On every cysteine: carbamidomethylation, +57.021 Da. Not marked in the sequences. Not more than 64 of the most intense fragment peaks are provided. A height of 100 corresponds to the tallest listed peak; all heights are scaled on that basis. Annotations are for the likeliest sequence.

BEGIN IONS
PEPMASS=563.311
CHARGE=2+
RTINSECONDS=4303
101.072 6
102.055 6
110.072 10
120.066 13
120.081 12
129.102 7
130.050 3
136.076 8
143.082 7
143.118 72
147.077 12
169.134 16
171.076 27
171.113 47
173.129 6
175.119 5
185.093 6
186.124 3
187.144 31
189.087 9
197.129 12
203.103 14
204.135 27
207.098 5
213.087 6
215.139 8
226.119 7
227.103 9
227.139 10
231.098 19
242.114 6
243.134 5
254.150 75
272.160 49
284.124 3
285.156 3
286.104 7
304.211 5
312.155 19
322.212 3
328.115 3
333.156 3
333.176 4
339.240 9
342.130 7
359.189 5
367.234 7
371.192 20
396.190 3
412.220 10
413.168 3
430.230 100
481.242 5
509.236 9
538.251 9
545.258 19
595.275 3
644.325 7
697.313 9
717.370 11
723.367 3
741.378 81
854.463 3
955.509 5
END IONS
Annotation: 204.14 (y2 +GK), 333.18 (y3 +E), 430.23 (y4 +P), 545.26 (y5 +D), 644.33 (y6 +V), 741.38 (y7 +P), 371.19 (y7++), 854.46 (y8 +L), 955.51 (y9 +T), 171.11 (b2 +GI), 272.16 (b3 +T), 129.10 (y1-H2O), 186.12 (y2-H2O), 412.22 (y4-H2O), 723.37 (y7-H2O), 254.15 (b3-H2O), 367.23 (b4-H2O), 143.12 (a2), 169.13 (internal PV-CO), 185.09 (internal DP-CO), 187.14 (internal IT-CO), 197.13 (internal PV), 213.09 (internal DP), 215.14 (internal IT), 227.10 (internal PE), 284.12 (internal PEG), 312.16 (internal PVD), 342.13 (internal DPE), 538.25 (internal PVDPE), 595.28 (internal PVDPEG), 102.06 (Imm-E)
Putative IDs:
1. GITLPVDPEGK (99%)
Intensity explained: 72%
Cleavages seen: 8 of 10
Protein match: Heterogeneous nuclear ribonucleoprotein F (HNRNPF, P52597)
Position in protein: 140-150
Taxon: Homo sapiens
Precursor neutral mass: 1124.607 Da

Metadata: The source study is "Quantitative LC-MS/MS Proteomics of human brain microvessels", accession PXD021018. The analysed material came from Homo sapiens. Recorded for this sample: material: brain microvessels; extract: tryptic peptides (FASP). Proteins were proteolysed with trypsin. Data were collected with HCD fragmentation on Q Exactive HF.